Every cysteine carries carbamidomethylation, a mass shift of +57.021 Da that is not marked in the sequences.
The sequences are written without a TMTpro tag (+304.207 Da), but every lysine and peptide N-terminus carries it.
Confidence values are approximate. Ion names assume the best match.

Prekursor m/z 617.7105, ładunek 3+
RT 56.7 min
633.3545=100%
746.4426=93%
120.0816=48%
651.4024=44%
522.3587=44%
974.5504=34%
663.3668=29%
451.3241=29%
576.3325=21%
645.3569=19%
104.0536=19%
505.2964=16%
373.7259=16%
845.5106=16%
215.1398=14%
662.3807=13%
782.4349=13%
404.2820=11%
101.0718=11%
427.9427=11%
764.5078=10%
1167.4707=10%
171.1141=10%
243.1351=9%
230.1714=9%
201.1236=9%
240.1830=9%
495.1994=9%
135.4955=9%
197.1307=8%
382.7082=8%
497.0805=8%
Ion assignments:
| m/z | ion |
|---|---|
| 451.3241 | y1 |
| 522.3587 | y2 |
| 651.4024 | y3 |
| 505.2964 | b2 |
| 633.3545 | b3 |
| 746.4426 | b4 |
| 845.5106 | b5 |
| 974.5504 | b6 |
| 215.1398 | EI-CO internal |
| 243.1351 | EI internal |
| 101.0718 | immonium Q |
Plausible peptides:
- AEQLVEILEAK (99%)
Modified residues: only the fixed ones
Formula: C71[13C]14H145N15[15N]4O25
Theoretical neutral mass: 1850.1010 Da
Intensity explained: 58%
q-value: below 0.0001
Residues the ladder does not order: A1-E2

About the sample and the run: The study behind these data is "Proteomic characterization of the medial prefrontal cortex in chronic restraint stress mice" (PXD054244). The sample originates from Mus musculus. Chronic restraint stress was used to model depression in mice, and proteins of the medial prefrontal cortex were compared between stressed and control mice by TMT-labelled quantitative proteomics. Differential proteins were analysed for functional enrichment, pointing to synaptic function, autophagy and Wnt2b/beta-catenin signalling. Conditions of this sample: material: medial prefrontal cortex. Digestion enzyme: trypsin. The spectra were recorded on Orbitrap Fusion Lumos.